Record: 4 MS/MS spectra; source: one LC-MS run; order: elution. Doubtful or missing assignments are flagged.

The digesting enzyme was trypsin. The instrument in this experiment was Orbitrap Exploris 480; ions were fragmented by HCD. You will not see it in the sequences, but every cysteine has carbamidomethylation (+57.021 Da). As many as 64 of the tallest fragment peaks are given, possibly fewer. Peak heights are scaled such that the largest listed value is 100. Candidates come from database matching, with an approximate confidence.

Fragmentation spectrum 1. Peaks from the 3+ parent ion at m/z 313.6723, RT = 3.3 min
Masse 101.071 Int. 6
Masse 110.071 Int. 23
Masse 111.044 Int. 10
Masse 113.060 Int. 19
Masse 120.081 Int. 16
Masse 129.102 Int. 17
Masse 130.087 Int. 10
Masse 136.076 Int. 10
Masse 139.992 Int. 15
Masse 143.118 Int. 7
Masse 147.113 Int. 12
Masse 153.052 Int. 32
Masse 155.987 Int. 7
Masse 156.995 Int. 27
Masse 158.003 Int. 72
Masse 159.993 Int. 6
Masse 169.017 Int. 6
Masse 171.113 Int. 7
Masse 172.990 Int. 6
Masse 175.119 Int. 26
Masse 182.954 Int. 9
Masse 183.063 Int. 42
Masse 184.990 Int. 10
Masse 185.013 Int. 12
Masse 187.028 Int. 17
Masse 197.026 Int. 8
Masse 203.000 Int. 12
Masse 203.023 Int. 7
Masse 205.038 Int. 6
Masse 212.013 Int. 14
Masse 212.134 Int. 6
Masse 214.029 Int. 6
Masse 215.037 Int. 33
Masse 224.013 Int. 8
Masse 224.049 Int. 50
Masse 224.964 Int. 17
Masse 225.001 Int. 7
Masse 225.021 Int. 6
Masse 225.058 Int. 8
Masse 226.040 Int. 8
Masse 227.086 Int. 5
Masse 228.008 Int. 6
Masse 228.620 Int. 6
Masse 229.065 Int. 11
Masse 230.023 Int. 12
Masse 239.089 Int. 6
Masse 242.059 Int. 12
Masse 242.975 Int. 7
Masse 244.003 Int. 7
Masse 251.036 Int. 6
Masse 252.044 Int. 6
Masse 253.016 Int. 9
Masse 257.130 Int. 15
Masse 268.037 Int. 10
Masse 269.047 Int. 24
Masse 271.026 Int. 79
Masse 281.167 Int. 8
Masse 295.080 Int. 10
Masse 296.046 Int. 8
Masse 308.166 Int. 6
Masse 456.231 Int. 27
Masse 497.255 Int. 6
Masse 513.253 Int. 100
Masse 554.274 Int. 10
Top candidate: unknown

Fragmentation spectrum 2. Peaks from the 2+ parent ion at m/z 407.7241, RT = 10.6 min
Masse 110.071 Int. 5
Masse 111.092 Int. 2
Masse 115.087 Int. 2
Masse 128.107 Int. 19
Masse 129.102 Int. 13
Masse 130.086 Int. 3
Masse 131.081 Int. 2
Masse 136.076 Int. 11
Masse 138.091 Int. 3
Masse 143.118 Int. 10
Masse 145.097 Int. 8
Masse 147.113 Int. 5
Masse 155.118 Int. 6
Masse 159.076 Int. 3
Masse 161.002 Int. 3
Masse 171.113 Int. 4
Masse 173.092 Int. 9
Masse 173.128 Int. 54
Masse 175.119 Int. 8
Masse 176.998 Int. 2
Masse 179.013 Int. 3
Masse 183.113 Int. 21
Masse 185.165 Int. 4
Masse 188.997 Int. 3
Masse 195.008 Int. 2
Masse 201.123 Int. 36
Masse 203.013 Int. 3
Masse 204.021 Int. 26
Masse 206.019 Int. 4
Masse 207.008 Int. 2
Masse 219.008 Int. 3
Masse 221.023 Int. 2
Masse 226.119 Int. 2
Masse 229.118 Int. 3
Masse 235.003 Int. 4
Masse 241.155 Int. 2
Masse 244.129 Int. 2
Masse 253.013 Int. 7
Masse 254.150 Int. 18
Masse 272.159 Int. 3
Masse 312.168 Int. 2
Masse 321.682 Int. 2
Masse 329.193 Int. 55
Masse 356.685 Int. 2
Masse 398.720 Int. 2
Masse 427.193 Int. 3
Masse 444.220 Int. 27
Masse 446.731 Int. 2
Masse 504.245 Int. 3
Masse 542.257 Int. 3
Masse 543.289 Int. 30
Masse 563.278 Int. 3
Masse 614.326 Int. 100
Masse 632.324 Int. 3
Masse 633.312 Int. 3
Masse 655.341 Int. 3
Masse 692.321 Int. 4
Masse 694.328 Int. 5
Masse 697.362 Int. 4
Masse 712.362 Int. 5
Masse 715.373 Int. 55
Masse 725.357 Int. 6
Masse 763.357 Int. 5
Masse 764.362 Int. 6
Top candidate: TAVVDPGR, moderate, 75%; else other, very weak, 25%
Peak assignments:
Masse 110.071 Int. 5 ?
Masse 111.092 Int. 2 ?
Masse 115.087 Int. 2 ?
Masse 128.107 Int. 19 ?
Masse 129.102 Int. 13 ?
Masse 130.086 Int. 3 ?
Masse 131.081 Int. 2 ?
Masse 136.076 Int. 11 ?
Masse 138.091 Int. 3 ?
Masse 143.118 Int. 10 ?
Masse 145.097 Int. 8 a2+
Masse 147.113 Int. 5 ?
Masse 155.118 Int. 6 ?
Masse 159.076 Int. 3 ?
Masse 161.002 Int. 3 ?
Masse 171.113 Int. 4 ?
Masse 173.092 Int. 9 b2+
Masse 173.128 Int. 54 ?
Masse 175.119 Int. 8 y1+
Masse 176.998 Int. 2 ?
Masse 179.013 Int. 3 ?
Masse 183.113 Int. 21 ?
Masse 185.165 Int. 4 ?
Masse 188.997 Int. 3 ?
Masse 195.008 Int. 2 ?
Masse 201.123 Int. 36 ?
Masse 203.013 Int. 3 ?
Masse 204.021 Int. 26 ?
Masse 206.019 Int. 4 ?
Masse 207.008 Int. 2 ?
Masse 219.008 Int. 3 ?
Masse 221.023 Int. 2 ?
Masse 226.119 Int. 2 ?
Masse 229.118 Int. 3 ?
Masse 235.003 Int. 4 ?
Masse 241.155 Int. 2 ?
Masse 244.129 Int. 2 ?
Masse 253.013 Int. 7 ?
Masse 254.150 Int. 18 b3-H2O+
Masse 272.159 Int. 3 b3+
Masse 312.168 Int. 2 y3-NH3+
Masse 321.682 Int. 2 y6++
Masse 329.193 Int. 55 y3+
Masse 356.685 Int. 2 ?
Masse 398.720 Int. 2 prec-H2O++
Masse 427.193 Int. 3 y4-NH3+
Masse 444.220 Int. 27 y4+
Masse 446.731 Int. 2 ?
Masse 504.245 Int. 3 ?
Masse 542.257 Int. 3 ?
Masse 543.289 Int. 30 y5+
Masse 563.278 Int. 3 ?
Masse 614.326 Int. 100 ?
Masse 632.324 Int. 3 ?
Masse 633.312 Int. 3 ?
Masse 655.341 Int. 3 ?
Masse 692.321 Int. 4 ?
Masse 694.328 Int. 5 ?
Masse 697.362 Int. 4 ?
Masse 712.362 Int. 5 ?
Masse 715.373 Int. 55 ?
Masse 725.357 Int. 6 ?
Masse 763.357 Int. 5 ?
Masse 764.362 Int. 6 ?

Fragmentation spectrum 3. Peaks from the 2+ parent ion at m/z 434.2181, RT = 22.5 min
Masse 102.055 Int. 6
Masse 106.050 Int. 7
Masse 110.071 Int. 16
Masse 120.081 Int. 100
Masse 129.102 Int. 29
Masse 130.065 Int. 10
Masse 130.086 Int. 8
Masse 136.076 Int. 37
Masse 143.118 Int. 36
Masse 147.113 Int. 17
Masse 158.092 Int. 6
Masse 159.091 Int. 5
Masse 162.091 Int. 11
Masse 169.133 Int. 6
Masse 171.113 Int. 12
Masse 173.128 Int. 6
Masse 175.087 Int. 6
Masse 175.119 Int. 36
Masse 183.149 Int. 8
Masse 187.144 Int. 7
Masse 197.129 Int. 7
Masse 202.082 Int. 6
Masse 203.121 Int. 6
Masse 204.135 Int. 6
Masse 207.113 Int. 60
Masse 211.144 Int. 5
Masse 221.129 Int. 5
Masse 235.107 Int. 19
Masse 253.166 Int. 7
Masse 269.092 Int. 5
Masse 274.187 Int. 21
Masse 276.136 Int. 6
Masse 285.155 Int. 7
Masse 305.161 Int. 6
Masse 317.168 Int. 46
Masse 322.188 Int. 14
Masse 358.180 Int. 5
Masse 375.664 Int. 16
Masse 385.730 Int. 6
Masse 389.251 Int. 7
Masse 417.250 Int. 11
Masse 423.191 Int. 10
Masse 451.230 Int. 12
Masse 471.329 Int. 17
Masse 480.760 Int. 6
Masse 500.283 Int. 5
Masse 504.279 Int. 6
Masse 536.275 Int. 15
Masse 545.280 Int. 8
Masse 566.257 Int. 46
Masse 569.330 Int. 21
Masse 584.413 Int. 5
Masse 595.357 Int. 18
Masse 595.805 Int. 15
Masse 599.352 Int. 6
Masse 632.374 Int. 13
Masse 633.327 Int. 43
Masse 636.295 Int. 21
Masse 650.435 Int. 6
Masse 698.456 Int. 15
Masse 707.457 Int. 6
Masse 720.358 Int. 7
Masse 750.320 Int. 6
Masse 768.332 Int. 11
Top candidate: FSPLM[+15.9949]EK, strong, 85%; else other, very weak, 15%
Formula: C39H62N8O12S | Monoisotopic mass: 866.4208 Da | Precursor mass error: +1.0 ppm | Cleavages seen: 5 of 6 | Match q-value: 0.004
Peak assignments:
Masse 102.055 Int. 6 immonium E
Masse 106.050 Int. 7 ?
Masse 110.071 Int. 16 ?
Masse 120.081 Int. 100 immonium F
Masse 129.102 Int. 29 y1-H2O+
Masse 130.065 Int. 10 ?
Masse 130.086 Int. 8 y1-NH3+
Masse 136.076 Int. 37 ?
Masse 143.118 Int. 36 ?
Masse 147.113 Int. 17 y1+
Masse 158.092 Int. 6 ?
Masse 159.091 Int. 5 ?
Masse 162.091 Int. 11 ?
Masse 169.133 Int. 6 ?
Masse 171.113 Int. 12 ?
Masse 173.128 Int. 6 ?
Masse 175.087 Int. 6 ?
Masse 175.119 Int. 36 ?
Masse 183.149 Int. 8 ?
Masse 187.144 Int. 7 ?
Masse 197.129 Int. 7 ?
Masse 202.082 Int. 6 ?
Masse 203.121 Int. 6 ?
Masse 204.135 Int. 6 ?
Masse 207.113 Int. 60 a2+
Masse 211.144 Int. 5 ?
Masse 221.129 Int. 5 ?
Masse 235.107 Int. 19 b2+
Masse 253.166 Int. 7 ?
Masse 269.092 Int. 5 ?
Masse 274.187 Int. 21 ?
Masse 276.136 Int. 6 ?
Masse 285.155 Int. 7 ?
Masse 305.161 Int. 6 ?
Masse 317.168 Int. 46 y5++
Masse 322.188 Int. 14 ?
Masse 358.180 Int. 5 int. PLM[+15.9949]
Masse 375.664 Int. 16 ?
Masse 385.730 Int. 6 ?
Masse 389.251 Int. 7 ?
Masse 417.250 Int. 11 ?
Masse 423.191 Int. 10 y3+
Masse 451.230 Int. 12 ?
Masse 471.329 Int. 17 ?
Masse 480.760 Int. 6 ?
Masse 500.283 Int. 5 ?
Masse 504.279 Int. 6 ?
Masse 536.275 Int. 15 y4+
Masse 545.280 Int. 8 ?
Masse 566.257 Int. 46 ?
Masse 569.330 Int. 21 y5-CH4SO+
Masse 584.413 Int. 5 ?
Masse 595.357 Int. 18 ?
Masse 595.805 Int. 15 ?
Masse 599.352 Int. 6 ?
Masse 632.374 Int. 13 ?
Masse 633.327 Int. 43 y5+
Masse 636.295 Int. 21 ?
Masse 650.435 Int. 6 ?
Masse 698.456 Int. 15 ?
Masse 707.457 Int. 6 ?
Masse 720.358 Int. 7 y6+
Masse 750.320 Int. 6 ?
Masse 768.332 Int. 11 ?

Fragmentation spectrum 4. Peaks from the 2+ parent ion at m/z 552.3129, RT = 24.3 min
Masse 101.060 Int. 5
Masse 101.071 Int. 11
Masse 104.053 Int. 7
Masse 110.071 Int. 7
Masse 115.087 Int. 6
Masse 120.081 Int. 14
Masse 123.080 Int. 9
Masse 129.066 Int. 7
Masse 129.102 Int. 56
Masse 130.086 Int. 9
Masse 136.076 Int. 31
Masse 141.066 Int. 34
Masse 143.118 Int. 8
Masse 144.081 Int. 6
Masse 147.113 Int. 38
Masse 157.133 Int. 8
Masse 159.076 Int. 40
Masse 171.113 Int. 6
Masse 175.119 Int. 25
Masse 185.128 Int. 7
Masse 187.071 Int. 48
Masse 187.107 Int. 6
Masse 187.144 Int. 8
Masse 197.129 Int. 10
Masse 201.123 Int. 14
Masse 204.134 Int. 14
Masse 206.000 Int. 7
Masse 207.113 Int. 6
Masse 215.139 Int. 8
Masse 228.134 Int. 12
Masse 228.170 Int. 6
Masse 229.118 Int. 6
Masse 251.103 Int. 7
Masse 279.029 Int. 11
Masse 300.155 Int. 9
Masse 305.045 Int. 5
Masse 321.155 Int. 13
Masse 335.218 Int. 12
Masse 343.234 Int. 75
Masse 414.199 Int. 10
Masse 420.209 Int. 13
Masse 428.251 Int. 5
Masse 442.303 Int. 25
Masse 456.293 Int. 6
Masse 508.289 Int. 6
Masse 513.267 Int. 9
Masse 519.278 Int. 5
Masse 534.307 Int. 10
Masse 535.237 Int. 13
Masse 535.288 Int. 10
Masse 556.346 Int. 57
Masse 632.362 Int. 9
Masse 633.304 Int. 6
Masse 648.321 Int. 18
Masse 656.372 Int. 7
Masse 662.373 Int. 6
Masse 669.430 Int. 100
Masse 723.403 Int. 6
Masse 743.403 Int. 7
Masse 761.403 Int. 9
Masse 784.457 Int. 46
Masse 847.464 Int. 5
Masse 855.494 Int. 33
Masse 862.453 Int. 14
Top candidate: unassigned
Several fragments fit a peptide of similar m/z: VKPNQQVTIIDSEGK, charge 3, m/z 552.64; its peaks: 147.113 y1+, 204.134 y2+, 228.170 b2+, 420.209 y4+, 535.237 y5+, 648.321 y6+, 761.403 y7+, 862.453 y8+